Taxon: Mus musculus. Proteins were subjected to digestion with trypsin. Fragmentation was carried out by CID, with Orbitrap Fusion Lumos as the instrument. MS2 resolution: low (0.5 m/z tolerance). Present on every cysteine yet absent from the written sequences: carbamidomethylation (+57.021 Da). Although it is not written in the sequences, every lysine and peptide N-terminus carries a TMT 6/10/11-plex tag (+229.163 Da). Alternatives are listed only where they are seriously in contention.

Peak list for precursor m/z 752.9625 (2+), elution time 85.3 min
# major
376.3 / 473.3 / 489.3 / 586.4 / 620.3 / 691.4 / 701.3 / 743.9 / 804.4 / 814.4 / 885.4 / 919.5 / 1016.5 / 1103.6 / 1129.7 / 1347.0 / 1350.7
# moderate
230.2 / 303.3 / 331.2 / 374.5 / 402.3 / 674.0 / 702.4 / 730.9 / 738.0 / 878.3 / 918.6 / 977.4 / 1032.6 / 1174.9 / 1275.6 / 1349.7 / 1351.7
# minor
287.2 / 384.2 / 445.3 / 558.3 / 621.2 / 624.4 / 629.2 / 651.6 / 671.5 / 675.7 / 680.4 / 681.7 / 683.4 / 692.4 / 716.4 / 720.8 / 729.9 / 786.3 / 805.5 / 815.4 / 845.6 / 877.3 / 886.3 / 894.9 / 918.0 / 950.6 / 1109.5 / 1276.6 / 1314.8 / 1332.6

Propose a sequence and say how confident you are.
TAALDIAMIK
Conf.: confident

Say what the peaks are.
303.3 = a1, 331.2 = b1, 376.3 = y1, 384.2 = b2-H2O, 402.3 = b2, 445.3 = a3, 473.3 = b3, 489.3 = y2, 558.3 = a4, 586.4 = b4, 620.3 = y3, 621.2 = y3 isotope, 683.4 = b5-H2O, 691.4 = y4, 692.4 = y4 isotope, 701.3 = b5, 702.4 = b5 isotope, 743.9 = prec-H2O(2+), 804.4 = y5, 805.5 = y5 isotope, 814.4 = b6, 815.4 = b6 isotope, 885.4 = b7, 886.3 = b7 isotope, 919.5 = y6, 1016.5 = b8, 1032.6 = y7, 1103.6 = y8, 1129.7 = b9

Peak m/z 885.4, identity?
At m/z 885.4: b7, corresponding to the first 7 residues (TAALDIA), charge 1+.

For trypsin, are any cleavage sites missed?
There are none.